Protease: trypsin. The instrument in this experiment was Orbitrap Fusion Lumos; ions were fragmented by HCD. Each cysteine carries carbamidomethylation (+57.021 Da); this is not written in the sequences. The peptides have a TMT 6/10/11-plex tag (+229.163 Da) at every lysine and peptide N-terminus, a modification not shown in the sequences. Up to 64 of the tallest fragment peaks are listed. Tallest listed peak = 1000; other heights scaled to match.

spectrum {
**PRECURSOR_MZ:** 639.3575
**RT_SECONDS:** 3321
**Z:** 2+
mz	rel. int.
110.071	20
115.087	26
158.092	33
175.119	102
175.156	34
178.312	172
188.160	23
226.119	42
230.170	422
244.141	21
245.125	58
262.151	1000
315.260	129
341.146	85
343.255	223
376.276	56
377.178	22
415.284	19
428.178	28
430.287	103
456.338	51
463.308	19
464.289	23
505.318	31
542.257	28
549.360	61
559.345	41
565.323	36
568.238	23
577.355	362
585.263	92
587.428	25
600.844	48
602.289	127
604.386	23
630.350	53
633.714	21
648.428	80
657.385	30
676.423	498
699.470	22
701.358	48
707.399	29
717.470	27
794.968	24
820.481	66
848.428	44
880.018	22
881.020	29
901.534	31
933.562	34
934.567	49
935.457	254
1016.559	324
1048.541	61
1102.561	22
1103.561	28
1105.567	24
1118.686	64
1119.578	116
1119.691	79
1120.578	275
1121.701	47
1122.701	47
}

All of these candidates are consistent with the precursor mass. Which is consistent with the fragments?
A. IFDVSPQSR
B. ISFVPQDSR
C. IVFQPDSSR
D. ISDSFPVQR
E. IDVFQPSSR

B. Matched b and y fragment ions: 5 for A, 13 for B, 5 for C, 5 for D and 5 for E.

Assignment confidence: confident, 99%
Ions assigned: 158.092 [y1-NH3]; 175.119 [y1]; 226.119 [internal PQ]; 230.170 [intact tag]; 244.141 [y2-H2O]; 245.125 [y2-NH3]; 262.151 [y2]; 315.260 [a1]; 341.146 [internal PQD]; 343.255 [b1]; 377.178 [y3]; 428.178 [internal PQDS]; 430.287 [b2]; 549.360 [a3]; 559.345 [b3-H2O]; 577.355 [b3]; 585.263 [y5-NH3]; 602.289 [y5]; 630.350 [precursor-H2O^2]; 648.428 [a4]; 676.423 [b4]; 701.358 [y6]; 848.428 [y7]; 901.534 [b6]; 935.457 [y8]; 1016.559 [b7]